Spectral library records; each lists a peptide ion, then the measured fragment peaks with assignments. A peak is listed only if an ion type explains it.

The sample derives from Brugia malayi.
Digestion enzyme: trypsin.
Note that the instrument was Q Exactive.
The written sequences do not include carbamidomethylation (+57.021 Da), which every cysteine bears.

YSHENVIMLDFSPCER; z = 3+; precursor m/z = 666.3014
> 102.055 13 [imm(E)];
> 104.053 40 [imm(M)];
> 110.071 56 [imm(H)];
> 120.080 100 [imm(F)];
> 136.075 25 [imm(Y)];
> 175.118 35 [y1];
> 217.136 25 [int IM-CO];
> 225.097 13 [int SH];
> 230.095 11 [int PC-CO];
> 235.107 22 [int FS];
> 245.131 12 [int IM];
> 258.089 18 [int PC];
> 281.125 36 [y4²⁺];
> 360.157 16 [int MLD];
> 363.139 12 [int HEN-H2O];
> 381.150 12 [int HEN];
> 388.159 14 [b3];
> 464.189 12 [y3];
> 517.201 20 [b4];
> 544.215 15 [y4-NH3];
> 561.242 86 [y4];
> 631.245 35 [b5];
> 648.274 82 [y5];
> 702.312 15 [a6];
> 730.312 64 [b6];
> 795.342 59 [y6];
> 843.395 46 [b7];
> 910.368 57 [y7];
> 974.433 33 [b8];
> 1023.448 27 [y8];
> 1154.488 18 [y9];
> 1202.537 17 [b10]
Confidence: confident

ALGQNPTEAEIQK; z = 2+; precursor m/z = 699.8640
> 101.071 62 [imm(Q)];
> 129.102 30 [y1-H2O];
> 130.086 16 [y1-NH3];
> 147.113 19 [y1];
> 157.133 99 [a2];
> 171.113 17 [int LG];
> 185.128 63 [b2];
> 199.107 18 [int PT];
> 201.086 16 [int EA];
> 242.149 24 [b3];
> 257.160 16 [y2-H2O];
> 258.145 27 [y2-NH3];
> 275.170 20 [y2];
> 300.129 19 [int GQN];
> 370.208 21 [b4];
> 528.230 27 [int PTEAE];
> 588.335 21 [y5];
> 607.803 20 [y11²⁺];
> 915.477 100 [y8];
> 1029.516 51 [y9];
> 1214.604 23 [y11]
Confidence: confident

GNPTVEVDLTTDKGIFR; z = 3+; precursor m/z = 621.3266
> 102.055 21 [imm(E)];
> 120.081 26 [imm(F)];
> 155.045 15 [b2-NH3];
> 172.072 27 [b2];
> 175.119 30 [y1];
> 330.166 10 [int TVE];
> 492.293 18 [y4];
> 564.304 100 [y15³⁺];
> 632.847 11 [y11²⁺];
> 641.313 10 [int PTVEVD];
> 697.369 24 [y12²⁺];
> 746.902 17 [y13²⁺];
> 747.406 21 [y13²⁺+i];
> 797.427 18 [y14²⁺];
> 836.460 16 [y7];
> 845.954 29 [y15²⁺];
> 846.454 37 [y15²⁺+i];
> 937.513 27 [y8];
> 1050.595 16 [y9];
> 1165.617 13 [y10]
Confidence: confident

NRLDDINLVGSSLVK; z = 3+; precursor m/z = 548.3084
> 129.102 39 [y1-H2O];
> 130.086 15 [y1-NH3];
> 147.112 18 [y1];
> 185.164 31 [int LV-CO];
> 213.159 18 [int LV];
> 215.138 9 [y4-NH3²⁺];
> 246.180 9 [y2];
> 254.123 19 [b2-NH3];
> 345.176 10 [int GSSL];
> 421.210 14 [b7²⁺];
> 477.752 9 [b8²⁺];
> 499.260 20 [b4];
> 542.301 12 [precursor-H2O³⁺];
> 590.348 95 [y6];
> 614.286 100 [b5];
> 689.416 39 [y7];
> 727.369 27 [b6];
> 802.497 11 [y8];
> 841.413 81 [b7];
> 926.500 11 [a8];
> 954.495 19 [b8]
Confidence: confident